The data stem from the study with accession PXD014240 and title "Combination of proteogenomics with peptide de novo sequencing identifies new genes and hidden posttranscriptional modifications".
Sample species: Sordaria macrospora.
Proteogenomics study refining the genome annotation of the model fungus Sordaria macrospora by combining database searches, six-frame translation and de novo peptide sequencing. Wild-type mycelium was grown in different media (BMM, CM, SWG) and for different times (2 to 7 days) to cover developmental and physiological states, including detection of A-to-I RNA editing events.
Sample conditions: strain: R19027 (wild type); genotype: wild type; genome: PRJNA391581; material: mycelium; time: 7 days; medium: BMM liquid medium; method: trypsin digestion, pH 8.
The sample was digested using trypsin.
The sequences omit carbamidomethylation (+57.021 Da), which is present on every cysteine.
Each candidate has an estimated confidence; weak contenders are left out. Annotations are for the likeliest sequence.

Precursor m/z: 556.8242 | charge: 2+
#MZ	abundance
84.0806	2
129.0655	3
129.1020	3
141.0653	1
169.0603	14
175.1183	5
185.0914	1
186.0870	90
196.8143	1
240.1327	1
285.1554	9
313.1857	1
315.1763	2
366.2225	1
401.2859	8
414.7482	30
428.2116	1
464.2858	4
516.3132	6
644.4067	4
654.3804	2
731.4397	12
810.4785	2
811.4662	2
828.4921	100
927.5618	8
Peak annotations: 175.12 is y1, 401.29 is y3, 516.31 is y4, 644.41 is y5, 731.44 is y6, 366.22 is y6++, 828.49 is y7, 414.75 is y7++, 927.56 is y8, 464.29 is y8++, 186.09 is b2, 285.16 is b3, 810.48 is y7-H2O, 811.47 is y7-NH3, 169.06 is b2-NH3, 185.09 is internal PS, 313.19 is internal PSK, 428.21 is internal PSKD, 654.38 is internal PSKDIL, 84.08 is imm. K-NH3
Top candidate: GQVPSKDILR
Match confidence: 99%
Mods: none
Theoretical neutral mass: 1111.6350 Da
Mass error: -1.0 ppm
Backbone bonds with an ion: 7 of 9
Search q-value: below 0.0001
Species: Sordaria macrospora
Residues whose order the peaks leave open: G1-Q2